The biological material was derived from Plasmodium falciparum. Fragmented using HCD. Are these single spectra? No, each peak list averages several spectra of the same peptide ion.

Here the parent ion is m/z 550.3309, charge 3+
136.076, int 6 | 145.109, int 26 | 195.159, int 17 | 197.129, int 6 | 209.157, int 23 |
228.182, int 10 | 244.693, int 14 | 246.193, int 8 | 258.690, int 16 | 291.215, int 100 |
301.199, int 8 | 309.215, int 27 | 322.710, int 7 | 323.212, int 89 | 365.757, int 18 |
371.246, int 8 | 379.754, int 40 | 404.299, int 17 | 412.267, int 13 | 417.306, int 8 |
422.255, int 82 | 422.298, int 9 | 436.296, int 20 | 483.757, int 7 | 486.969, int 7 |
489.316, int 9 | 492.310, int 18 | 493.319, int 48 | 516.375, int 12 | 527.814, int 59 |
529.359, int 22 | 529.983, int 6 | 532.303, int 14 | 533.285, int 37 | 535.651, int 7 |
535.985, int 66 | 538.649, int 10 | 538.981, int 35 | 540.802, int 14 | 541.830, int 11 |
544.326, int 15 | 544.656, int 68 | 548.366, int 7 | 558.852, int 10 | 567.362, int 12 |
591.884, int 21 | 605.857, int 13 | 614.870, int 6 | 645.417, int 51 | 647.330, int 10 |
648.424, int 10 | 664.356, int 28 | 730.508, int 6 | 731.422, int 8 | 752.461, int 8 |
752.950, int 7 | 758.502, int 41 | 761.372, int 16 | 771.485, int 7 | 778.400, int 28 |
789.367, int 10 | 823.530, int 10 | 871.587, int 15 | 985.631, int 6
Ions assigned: cleaved tag 145.109; b1++ 209.157; b2++ 258.690; y1+ 291.215; b3++ 323.212; b4++ 379.754; b1+ 417.306; y2+ 422.255; b5++ 436.296; b6++ 493.319; b2+ 516.375; y3-H2O+ 532.303; y3-NH3+ 533.285; b7-NH3++ 541.830; precursor-H2O+++ 544.326; precursor-NH3+++ 544.656; b8-NH3++ 605.857; b3+ 645.417; y4-NH3+ 647.330; y4+ 664.356; a4+ 730.508; b4+ 758.502; y5-NH3+ 761.372; y5+ 778.400; b5+ 871.587; b6+ 985.631
Best candidate: [+144.1021]-K[+144.1021]VELLNNQMK[+144.1021]
ID confidence: 0.99
Mods: an iTRAQ 4-plex tag on the N-terminus, an iTRAQ 4-plex tag on K1 and an iTRAQ 4-plex tag on K10 | Molecular formula: C64[13C]9H129N18[15N]3O19S | Explained intensity: 60% | Backbone bonds with an ion: 8 of 9 | Residues whose order the peaks leave open: N7-Q8